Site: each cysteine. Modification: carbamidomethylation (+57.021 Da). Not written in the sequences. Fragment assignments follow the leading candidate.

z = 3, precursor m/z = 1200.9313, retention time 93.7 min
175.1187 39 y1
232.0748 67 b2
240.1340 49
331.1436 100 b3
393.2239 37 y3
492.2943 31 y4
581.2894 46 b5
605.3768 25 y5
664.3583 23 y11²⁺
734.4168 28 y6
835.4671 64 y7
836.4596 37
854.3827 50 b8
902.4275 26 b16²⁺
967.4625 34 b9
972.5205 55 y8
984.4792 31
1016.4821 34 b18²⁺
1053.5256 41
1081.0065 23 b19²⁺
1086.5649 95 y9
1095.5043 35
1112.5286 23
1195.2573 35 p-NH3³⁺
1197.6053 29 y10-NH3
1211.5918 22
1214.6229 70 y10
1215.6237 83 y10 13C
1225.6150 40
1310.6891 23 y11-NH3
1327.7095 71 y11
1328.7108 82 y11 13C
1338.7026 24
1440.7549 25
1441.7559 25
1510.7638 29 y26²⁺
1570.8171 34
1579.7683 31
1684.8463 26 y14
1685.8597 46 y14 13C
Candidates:
1. ACVIHGTDLKDFTSEQ[+0.9840]IDEILQNHTEIVFAR | 0.70
2. ACVIHGTDLKDFTSEQIDEILQNHTEIVFAR isolated at M+1 | 0.15
Protein match: Sodium/potassium-transporting ATPase subunit alpha-3 (Atp1a3, Q6PIC6)
Location: 652-682
Measured neutral mass: 3599.772 Da

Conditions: The sample originates from Mus musculus. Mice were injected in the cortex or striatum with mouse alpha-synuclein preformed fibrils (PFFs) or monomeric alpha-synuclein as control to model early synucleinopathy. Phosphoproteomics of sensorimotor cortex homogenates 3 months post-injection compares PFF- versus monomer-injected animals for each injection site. Sample conditions: strain: C57; material: sensorimotor cortex homogenate; treatment: alpha-synuclein preformed fibrils; time: 3 months post-injection; extract: phosphopeptide enrichment (PolyMAC). Proteins were proteolysed with trypsin. Which instrument and fragmentation? Orbitrap Fusion Lumos and HCD.